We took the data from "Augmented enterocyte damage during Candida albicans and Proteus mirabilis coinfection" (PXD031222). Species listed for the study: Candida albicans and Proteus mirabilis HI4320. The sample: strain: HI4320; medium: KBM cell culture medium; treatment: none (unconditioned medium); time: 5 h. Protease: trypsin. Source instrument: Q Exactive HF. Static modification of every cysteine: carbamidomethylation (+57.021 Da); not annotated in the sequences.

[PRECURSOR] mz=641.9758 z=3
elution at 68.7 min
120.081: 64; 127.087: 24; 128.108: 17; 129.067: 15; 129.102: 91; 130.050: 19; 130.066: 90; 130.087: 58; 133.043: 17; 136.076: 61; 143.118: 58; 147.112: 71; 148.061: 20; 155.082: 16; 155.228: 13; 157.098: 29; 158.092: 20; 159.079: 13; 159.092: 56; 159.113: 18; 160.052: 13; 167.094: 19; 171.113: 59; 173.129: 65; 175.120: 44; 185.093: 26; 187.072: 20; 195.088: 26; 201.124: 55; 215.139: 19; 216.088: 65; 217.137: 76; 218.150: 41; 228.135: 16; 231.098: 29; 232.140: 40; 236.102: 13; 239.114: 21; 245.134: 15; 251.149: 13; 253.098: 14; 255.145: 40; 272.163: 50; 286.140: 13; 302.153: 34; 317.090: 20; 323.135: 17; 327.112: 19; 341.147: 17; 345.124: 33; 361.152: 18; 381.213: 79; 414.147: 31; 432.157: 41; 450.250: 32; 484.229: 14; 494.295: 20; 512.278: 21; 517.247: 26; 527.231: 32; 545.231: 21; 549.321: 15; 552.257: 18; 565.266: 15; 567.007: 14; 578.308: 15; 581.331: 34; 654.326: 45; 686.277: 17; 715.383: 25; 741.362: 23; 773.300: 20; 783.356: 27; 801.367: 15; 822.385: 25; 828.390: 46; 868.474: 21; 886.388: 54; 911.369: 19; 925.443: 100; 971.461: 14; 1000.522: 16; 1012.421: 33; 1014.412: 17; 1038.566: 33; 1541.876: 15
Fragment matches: 147.11 is y1, 218.15 is y2, 381.21 is y3, 494.30 is y4, 581.33 is y5, 741.36 is y6, 828.39 is y7, 925.44 is y8, 201.12 is b2, 886.39 is b9, 129.10 is y1-H2O, 130.09 is y1-NH3, 173.13 is a2, 302.15 is int. MGI, 327.11 is int. PSC-H2O, 345.12 is int. PSC, 361.15 is int. CSI, 432.16 is int. PSCS, 133.04 is immonium C(cam), 136.08 is immonium Y
ID: ISVM(ox)GHGMGIPSCSIYAK
Estimated probability: 55%
Not ruled out: ISVMGHGM(ox)GIPSCSIYAK - 40%
Measured neutral mass: 1922.906 Da